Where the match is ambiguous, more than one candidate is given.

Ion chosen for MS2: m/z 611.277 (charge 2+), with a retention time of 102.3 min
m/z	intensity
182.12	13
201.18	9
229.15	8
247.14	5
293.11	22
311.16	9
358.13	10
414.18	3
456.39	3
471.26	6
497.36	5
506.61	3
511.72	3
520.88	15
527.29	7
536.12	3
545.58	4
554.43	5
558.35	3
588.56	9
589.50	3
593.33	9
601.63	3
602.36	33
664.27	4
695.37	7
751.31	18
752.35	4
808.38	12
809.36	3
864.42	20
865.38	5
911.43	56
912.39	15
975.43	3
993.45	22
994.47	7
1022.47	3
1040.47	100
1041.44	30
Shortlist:
* DLELSHLCEY: confident
Modified residues: none | Molecular formula: C53H80N12O19S | Theoretical neutral mass: 1220.5383 Da | Bonds covered: 8 of 9 | Source protein: Mannan-binding lectin serine protease 2 (MASP2, O00187) | Taxon: Homo sapiens | Observed mass: 1220.539 Da | Order taken from the database: D1-L2
Ions assigned: y1 182.12, a2 201.18, b2 229.15, y2-H2O 293.11, y2 311.16, b3 358.13, y3 414.18, b4 471.26, y8^2 497.36, b9^2 520.88, y4 527.29, b5 558.35, parent-H2O^2 602.36, y5 664.27, b6 695.37, y6 751.31, y6 isotope 752.35, b7 808.38, b7 isotope 809.36, y7 864.42, y7 isotope 865.38, b8 911.43, b8 isotope 912.39, y8-H2O 975.43, y8 993.45, y8 isotope 994.47, b9-H2O 1022.47, b9 1040.47, b9 isotope 1041.44

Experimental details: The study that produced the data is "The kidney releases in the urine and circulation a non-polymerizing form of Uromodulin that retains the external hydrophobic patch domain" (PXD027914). The material is from Homo sapiens. Sample conditions: method: Orbitrap Fusion Lumos, chymotrypsin digest, CID. Proteolysis: chymotrypsin. The fragmentation method was CID. Fragments were measured at unit resolution, so match them within 0.5 m/z.